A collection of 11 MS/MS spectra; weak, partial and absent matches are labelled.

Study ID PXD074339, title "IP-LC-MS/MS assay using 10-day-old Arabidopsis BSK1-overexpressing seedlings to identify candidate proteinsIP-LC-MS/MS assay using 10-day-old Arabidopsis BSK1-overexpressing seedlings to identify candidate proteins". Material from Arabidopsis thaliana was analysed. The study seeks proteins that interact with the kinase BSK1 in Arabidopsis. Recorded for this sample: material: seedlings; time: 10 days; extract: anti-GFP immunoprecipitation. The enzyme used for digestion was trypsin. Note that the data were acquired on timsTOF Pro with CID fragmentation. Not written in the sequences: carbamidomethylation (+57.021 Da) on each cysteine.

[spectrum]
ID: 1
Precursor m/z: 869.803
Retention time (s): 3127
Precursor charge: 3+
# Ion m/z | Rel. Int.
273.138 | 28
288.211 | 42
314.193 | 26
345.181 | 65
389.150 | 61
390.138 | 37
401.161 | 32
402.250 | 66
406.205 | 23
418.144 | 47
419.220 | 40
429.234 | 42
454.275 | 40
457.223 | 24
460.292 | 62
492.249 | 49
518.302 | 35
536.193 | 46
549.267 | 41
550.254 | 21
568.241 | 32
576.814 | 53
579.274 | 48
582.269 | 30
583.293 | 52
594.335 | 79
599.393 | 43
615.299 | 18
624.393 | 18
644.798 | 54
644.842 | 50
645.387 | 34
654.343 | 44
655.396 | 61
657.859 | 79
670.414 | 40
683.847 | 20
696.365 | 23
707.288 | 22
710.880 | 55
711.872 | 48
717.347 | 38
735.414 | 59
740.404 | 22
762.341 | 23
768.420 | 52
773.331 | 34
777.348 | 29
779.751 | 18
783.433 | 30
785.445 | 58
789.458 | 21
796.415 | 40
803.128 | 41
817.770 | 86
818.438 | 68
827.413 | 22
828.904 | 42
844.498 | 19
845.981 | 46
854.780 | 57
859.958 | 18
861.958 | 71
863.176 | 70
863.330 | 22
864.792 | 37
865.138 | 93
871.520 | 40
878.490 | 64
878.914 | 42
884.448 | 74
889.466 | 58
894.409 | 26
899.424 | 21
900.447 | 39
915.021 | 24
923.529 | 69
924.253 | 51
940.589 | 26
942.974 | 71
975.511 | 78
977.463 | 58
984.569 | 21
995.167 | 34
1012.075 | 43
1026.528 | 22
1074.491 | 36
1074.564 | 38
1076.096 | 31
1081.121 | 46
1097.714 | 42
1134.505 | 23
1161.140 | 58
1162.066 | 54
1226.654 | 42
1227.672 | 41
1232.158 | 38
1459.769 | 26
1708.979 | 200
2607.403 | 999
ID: GVNWASFHPTLPLIVSGADDRQVK
Estimated confidence: good, 90%
Other candidates: n/a
Observed mass: 2606.387 Da
Assigned peaks: {"1074.564": "y10", "594.335": "y11++", "1708.979": "y16", "923.529": "y17++", "1076.096": "y20++", "817.770": "y22+++", "457.223": "b4", "615.299": "b6", "899.424": "b8", "549.267": "b10++", "654.343": "b12++", "710.880": "b13++", "845.981": "y16-H2O++", "915.021": "y17-NH3++", "2607.403": "prec"}

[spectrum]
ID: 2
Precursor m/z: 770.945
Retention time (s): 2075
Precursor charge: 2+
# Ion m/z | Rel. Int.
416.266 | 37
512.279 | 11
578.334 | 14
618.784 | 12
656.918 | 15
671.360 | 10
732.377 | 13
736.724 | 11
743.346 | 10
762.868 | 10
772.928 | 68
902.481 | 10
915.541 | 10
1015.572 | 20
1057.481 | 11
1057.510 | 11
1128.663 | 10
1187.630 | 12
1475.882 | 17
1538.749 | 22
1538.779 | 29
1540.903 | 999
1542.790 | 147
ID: TGRTPILVATDVAAR
Estimated confidence: tentative, 60%
Other candidates: n/a
Observed mass: 1539.875 Da
Assigned peaks: {"416.266": "y4", "915.541": "y9"}

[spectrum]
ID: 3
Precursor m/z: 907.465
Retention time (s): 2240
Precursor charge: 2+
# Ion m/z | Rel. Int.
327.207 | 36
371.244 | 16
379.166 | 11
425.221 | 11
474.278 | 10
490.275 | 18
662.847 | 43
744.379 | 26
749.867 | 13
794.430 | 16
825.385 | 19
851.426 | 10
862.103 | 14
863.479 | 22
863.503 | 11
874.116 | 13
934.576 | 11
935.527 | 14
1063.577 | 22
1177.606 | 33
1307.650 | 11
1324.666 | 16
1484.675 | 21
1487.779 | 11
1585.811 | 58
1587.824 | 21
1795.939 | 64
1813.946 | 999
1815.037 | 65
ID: INVYFNEASGGKYVPR
Estimated confidence: good, 90%
Other candidates: n/a
Protein match: Tubulin beta-9 chain (TUBB9, P29517); Observed mass: 1812.915 Da
Assigned peaks: {"371.244": "y3", "863.479": "y8", "1063.577": "y10", "1177.606": "y11", "1324.666": "y12", "662.847": "y12++", "744.379": "y13++", "327.207": "b3", "490.275": "b4", "1307.650": "y12-NH3", "1813.946": "prec"}

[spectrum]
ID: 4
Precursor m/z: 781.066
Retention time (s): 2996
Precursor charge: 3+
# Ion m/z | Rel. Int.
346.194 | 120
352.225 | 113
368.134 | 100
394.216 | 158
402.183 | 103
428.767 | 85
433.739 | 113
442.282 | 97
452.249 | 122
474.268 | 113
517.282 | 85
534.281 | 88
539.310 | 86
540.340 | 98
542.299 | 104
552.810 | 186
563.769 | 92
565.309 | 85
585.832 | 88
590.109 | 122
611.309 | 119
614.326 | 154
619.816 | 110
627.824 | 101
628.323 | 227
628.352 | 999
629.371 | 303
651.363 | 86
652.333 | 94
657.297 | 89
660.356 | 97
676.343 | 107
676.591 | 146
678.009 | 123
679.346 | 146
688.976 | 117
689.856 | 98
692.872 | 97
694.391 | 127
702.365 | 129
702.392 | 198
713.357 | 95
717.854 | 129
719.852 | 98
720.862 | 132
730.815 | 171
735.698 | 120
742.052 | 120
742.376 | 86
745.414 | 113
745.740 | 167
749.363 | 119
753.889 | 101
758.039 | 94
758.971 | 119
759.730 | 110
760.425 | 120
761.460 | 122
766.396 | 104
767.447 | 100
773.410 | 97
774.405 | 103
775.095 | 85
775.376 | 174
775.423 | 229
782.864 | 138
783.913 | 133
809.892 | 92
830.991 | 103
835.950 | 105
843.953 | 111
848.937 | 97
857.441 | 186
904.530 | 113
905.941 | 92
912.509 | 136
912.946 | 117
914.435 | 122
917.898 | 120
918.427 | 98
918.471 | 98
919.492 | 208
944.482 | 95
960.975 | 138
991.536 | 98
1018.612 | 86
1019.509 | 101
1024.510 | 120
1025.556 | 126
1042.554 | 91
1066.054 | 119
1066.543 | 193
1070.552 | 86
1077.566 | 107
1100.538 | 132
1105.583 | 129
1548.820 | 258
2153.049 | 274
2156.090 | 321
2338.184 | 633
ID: KDLYGNIVLSGGTTM[+15.9949]FPGIADR
Estimated confidence: speculative, 30%
Other candidates: n/a
Observed mass: 2340.176 Da
Assigned peaks: {"474.268": "y4", "628.352": "y6", "775.423": "y7", "719.852": "y14++", "452.249": "b8++", "857.441": "b16++", "905.941": "b17++", "611.309": "y6-NH3", "759.730": "prec-CH4SO+++", "775.376": "prec-NH3+++"}

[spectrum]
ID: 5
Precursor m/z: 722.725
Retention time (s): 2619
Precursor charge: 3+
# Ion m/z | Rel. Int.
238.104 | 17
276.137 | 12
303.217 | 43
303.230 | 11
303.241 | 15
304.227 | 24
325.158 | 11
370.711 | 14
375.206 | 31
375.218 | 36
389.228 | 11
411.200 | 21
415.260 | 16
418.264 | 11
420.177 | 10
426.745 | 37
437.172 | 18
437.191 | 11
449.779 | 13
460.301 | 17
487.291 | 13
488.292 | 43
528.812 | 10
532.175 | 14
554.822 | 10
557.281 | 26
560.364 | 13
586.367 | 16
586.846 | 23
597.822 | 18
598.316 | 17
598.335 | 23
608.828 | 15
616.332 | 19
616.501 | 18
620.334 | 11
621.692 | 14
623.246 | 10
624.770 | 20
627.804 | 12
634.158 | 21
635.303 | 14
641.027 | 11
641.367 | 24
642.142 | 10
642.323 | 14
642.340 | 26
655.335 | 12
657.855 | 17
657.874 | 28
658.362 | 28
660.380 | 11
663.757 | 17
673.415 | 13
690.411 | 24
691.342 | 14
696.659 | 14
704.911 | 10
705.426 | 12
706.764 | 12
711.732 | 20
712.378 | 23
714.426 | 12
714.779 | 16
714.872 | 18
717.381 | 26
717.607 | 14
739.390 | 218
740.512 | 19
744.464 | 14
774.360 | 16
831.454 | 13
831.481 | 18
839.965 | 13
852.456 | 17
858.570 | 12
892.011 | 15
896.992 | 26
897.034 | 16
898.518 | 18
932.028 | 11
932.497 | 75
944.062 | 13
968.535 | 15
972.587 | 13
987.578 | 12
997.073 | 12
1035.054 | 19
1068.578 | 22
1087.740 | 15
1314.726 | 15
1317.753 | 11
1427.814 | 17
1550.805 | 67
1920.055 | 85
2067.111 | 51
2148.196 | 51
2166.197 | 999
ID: VFGALKGALDGGLDIPHSDKR
Estimated confidence: firm, 99%
Other candidates: n/a
Observed mass: 2165.153 Da
Assigned peaks: {"303.217": "y2", "642.340": "y5", "739.390": "y6", "426.745": "y7++", "597.822": "y11++", "655.335": "y12++", "1550.805": "y15", "839.965": "y16++", "932.028": "y18++", "1920.055": "y19", "2067.111": "y20", "375.206": "b4", "488.292": "b5", "673.415": "b7", "1314.726": "b14", "657.855": "b14++", "1427.814": "b15", "831.454": "b17++", "932.497": "b19++", "1068.578": "b12-H2O", "2166.197": "prec", "276.137": "internal FGA"}

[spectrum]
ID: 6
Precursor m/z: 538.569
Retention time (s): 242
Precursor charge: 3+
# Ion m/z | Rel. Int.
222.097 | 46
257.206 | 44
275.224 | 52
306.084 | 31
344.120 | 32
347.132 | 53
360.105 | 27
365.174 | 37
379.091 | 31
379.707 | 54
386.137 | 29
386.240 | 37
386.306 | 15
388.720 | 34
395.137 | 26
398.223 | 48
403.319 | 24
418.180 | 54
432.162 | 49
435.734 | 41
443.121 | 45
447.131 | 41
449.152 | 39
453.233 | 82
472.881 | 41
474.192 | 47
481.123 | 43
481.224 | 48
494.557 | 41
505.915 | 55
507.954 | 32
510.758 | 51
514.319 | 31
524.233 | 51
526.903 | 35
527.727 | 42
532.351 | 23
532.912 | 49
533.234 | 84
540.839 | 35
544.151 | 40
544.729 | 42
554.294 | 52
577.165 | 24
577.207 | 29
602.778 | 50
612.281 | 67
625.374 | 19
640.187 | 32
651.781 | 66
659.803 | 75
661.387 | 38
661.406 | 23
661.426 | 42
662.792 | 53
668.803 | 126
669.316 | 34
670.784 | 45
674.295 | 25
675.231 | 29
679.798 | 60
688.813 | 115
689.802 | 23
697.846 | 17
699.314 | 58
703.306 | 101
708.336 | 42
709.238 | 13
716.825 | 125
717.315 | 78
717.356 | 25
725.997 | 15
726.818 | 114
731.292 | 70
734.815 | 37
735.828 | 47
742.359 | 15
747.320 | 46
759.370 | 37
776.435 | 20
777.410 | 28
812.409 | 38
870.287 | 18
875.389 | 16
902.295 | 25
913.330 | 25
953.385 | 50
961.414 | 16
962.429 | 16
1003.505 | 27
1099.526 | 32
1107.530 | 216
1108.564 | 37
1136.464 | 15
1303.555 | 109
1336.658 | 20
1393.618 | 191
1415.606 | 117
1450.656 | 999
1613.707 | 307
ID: YGGNDSDEDEEKKK
Estimated confidence: firm, 99%
Other candidates: n/a
Observed mass: 1612.685 Da
Assigned peaks: {"532.351": "y4", "661.387": "y5", "776.435": "y6", "388.720": "y6++", "453.233": "y7++", "510.758": "y8++", "1107.530": "y9", "668.803": "y11++", "1393.618": "y12", "1450.656": "y13", "709.238": "b7", "379.707": "y6-H2O++", "602.778": "y10-H2O++", "659.803": "y11-H2O++", "688.813": "y12-NH3++", "716.825": "y13-H2O++", "717.315": "y13-NH3++", "1613.707": "prec", "344.120": "internal GGND", "360.105": "internal DED", "386.240": "internal EKK"}

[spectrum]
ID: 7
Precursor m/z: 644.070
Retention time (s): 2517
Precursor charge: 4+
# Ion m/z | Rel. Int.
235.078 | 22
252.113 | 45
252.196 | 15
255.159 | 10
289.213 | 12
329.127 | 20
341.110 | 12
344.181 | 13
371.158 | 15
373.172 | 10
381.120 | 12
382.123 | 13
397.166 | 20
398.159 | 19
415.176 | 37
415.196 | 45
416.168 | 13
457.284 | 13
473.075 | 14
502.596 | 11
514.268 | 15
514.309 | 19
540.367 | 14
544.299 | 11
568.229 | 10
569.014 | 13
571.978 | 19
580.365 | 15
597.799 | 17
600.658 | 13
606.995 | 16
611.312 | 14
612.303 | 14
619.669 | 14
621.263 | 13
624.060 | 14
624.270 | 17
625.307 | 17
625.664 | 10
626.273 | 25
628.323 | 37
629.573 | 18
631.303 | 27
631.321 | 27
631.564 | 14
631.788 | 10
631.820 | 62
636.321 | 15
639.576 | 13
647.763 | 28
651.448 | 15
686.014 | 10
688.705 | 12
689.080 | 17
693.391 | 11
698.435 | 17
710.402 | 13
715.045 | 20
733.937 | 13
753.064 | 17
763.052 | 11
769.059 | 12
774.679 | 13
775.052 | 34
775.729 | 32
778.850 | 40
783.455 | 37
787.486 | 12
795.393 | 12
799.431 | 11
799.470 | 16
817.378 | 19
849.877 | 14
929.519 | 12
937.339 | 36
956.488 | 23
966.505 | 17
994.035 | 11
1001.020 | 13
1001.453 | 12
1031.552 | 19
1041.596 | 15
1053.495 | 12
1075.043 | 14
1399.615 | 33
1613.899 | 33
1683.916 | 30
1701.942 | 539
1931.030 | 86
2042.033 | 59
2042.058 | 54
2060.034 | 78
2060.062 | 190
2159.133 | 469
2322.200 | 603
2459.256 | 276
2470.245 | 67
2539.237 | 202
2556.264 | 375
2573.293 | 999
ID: NHYVEGGDAGNRENFINELIRR
Estimated confidence: good, 90%
Other candidates: n/a
Protein match: Large ribosomal subunit protein uL30y (RPL7B, P60040); Observed mass: 2572.251 Da
Assigned peaks: {"457.284": "y7++", "544.299": "y13+++", "1701.942": "y14", "1931.030": "y17", "2060.034": "y18", "2159.133": "y19", "2322.200": "y20", "2459.256": "y21", "252.113": "b2", "415.176": "b3", "1399.615": "b13", "540.367": "y4-NH3", "783.455": "y6-NH3", "1613.899": "y13-NH3", "1683.916": "y14-H2O", "2042.033": "y18-H2O", "397.166": "b3-H2O", "398.159": "b3-NH3", "626.273": "b5-NH3", "639.576": "prec-H2O++++", "2573.293": "prec"}

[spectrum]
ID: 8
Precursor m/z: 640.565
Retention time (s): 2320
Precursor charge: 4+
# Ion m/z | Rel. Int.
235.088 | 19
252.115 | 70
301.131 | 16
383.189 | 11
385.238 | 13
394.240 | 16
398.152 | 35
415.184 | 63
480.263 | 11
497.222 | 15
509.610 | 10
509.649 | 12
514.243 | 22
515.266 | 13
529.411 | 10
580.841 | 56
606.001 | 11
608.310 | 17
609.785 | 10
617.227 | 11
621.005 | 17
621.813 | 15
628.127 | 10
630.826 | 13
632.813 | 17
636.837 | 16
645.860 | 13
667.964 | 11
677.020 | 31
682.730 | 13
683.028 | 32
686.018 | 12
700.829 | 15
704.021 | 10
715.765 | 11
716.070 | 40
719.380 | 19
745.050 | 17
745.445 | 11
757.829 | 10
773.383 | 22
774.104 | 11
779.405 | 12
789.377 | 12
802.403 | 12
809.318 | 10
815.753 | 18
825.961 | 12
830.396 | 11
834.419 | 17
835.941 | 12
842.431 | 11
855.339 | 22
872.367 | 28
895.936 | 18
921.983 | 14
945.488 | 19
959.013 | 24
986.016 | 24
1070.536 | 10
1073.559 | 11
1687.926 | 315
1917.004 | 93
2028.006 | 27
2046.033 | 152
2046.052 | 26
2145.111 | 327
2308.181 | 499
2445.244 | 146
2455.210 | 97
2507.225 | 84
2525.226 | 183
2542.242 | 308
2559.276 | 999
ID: NHYVEGGDAGNRENFINELVRR
Estimated confidence: good, 90%
Other candidates: n/a
Observed mass: 2558.231 Da
Assigned peaks: {"580.841": "y9++", "1687.926": "y14", "1917.004": "y17", "959.013": "y17++", "2046.033": "y18", "2145.111": "y19", "2308.181": "y20", "2445.244": "y21", "815.753": "y21+++", "252.115": "b2", "415.184": "b3", "514.243": "b4", "872.367": "b8", "921.983": "y16-NH3++", "235.088": "b2-NH3", "398.152": "b3-NH3", "497.222": "b4-NH3", "855.339": "b8-NH3", "2559.276": "prec"}

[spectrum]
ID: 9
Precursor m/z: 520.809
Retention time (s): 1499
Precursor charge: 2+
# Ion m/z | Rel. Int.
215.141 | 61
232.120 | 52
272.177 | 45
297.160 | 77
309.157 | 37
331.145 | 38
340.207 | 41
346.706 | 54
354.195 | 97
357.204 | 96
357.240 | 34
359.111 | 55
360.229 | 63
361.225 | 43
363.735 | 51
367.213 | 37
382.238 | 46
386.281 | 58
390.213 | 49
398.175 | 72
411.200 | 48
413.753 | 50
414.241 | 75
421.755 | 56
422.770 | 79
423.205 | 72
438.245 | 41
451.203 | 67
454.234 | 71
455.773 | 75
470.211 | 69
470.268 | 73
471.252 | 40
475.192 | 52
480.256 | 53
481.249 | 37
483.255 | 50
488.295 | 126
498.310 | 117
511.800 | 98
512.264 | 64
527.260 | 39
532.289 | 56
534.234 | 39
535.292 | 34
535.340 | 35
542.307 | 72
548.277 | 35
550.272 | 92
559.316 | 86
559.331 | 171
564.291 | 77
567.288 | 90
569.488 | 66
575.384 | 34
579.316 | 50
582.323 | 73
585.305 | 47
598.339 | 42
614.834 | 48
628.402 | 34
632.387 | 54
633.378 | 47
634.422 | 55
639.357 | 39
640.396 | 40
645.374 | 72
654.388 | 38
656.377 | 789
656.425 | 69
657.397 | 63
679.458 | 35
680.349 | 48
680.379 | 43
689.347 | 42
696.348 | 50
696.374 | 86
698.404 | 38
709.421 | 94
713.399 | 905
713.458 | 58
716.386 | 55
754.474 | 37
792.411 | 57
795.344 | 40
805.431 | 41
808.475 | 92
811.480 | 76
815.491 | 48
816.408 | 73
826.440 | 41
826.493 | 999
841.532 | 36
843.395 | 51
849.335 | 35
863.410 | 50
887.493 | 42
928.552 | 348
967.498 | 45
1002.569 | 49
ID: TILGPAQNVK
Estimated confidence: fair, 80%
Other candidates: n/a
Observed mass: 1039.603 Da
Assigned peaks: {"360.229": "y3", "559.316": "y5", "656.377": "y6", "713.399": "y7", "357.204": "y7++", "826.493": "y8", "413.753": "y8++", "215.141": "b2", "639.357": "y6-NH3", "696.374": "y7-NH3", "511.800": "prec-H2O++", "297.160": "internal PAQ", "411.200": "internal PAQN"}

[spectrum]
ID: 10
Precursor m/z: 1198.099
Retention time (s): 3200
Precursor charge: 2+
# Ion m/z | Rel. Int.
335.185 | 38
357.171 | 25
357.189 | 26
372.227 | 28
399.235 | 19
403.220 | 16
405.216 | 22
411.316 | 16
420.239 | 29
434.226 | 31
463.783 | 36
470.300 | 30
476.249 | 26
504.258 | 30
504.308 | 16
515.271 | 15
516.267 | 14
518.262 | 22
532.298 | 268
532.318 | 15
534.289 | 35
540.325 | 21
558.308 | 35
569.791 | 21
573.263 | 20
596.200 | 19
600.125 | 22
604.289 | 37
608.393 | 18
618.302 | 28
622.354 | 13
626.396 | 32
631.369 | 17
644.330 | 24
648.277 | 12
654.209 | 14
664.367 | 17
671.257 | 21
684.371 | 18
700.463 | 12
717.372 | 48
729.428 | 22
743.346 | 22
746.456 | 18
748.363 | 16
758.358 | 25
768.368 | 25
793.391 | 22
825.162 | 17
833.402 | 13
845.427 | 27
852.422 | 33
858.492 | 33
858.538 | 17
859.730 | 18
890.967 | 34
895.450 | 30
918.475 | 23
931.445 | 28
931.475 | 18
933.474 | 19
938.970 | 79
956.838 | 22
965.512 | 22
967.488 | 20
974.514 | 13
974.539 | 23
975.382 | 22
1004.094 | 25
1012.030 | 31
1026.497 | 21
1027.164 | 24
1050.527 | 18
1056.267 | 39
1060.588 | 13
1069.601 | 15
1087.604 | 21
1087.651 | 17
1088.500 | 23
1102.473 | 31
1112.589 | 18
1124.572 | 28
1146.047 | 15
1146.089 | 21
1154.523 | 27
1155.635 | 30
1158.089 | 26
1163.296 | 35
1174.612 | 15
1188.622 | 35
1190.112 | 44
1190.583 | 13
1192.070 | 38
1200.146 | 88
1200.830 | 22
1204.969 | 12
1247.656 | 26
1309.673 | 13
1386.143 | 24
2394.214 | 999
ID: FDGALNVDVTEFQTNLVPYPR
Estimated confidence: fair, 80%
Other candidates: n/a
Observed mass: 2394.183 Da
Assigned peaks: {"532.298": "y4", "631.369": "y5", "858.492": "y7", "1087.604": "y9", "1124.572": "y20++", "504.258": "b5", "618.302": "b6", "717.372": "b7", "931.445": "b9", "515.271": "y4-NH3", "1069.601": "y9-H2O"}

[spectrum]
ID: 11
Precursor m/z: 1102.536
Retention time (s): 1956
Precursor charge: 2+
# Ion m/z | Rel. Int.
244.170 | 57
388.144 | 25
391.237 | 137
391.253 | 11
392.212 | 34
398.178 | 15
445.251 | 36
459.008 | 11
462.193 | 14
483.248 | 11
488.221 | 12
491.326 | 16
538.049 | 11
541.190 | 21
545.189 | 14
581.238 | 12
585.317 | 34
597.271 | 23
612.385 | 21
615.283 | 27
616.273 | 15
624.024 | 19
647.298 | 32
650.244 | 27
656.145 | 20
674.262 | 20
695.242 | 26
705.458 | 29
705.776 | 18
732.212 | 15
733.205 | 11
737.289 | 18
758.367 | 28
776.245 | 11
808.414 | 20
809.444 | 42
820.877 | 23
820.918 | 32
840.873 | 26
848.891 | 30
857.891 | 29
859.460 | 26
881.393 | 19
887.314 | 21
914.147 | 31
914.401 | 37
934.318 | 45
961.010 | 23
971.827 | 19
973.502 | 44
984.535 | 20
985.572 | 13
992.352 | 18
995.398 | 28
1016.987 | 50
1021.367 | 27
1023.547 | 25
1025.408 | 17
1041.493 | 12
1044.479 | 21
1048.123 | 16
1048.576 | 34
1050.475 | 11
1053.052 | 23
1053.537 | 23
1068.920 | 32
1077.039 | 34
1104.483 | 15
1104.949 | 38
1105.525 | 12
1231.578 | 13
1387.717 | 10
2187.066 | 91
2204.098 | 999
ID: GAASEAQNGGAENQQSTIVFPK
Estimated confidence: tentative, 45%
Other candidates: n/a
Observed mass: 2203.057 Da
Assigned peaks: {"244.170": "y2", "391.237": "y3", "615.283": "b7", "914.401": "b11", "597.271": "b7-H2O", "1025.408": "b12-H2O"}